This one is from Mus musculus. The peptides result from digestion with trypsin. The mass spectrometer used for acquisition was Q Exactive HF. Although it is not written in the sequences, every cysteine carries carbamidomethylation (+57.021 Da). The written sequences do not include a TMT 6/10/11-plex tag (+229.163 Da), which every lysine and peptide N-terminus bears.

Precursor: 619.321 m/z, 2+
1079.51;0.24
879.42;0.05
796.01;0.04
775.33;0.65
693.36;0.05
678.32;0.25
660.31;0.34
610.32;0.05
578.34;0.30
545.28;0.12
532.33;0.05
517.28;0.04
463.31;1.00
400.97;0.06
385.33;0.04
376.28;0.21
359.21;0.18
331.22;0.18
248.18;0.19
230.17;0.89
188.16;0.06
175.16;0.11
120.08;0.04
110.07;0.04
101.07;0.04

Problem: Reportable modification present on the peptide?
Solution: Yes, as follows: deamidation on N5.

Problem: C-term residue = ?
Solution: Lysine, written K.

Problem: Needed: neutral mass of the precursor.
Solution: From (m/z − 1.00728) × 2 we get 1236.627 Da.

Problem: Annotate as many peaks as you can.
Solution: 376.28 [y1], 463.31 [y2], 578.34 [y3], 693.36 [y4], 879.42 [y6], 359.21 [b1], 545.28 [b3], 660.31 [b4], 775.33 [b5], 331.22 [a1], 517.28 [a3], 610.32 [p-18^2], 230.17 [intact tag]

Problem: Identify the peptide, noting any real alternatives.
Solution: EGEDN[+0.9840]SK
Match confidence: 0.99
Could also be: none

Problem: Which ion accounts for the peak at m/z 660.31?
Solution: It is b4 at m/z 660.31: the first 4 residues (EGED), charge 1+.

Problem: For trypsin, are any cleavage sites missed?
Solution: The peptide contains none.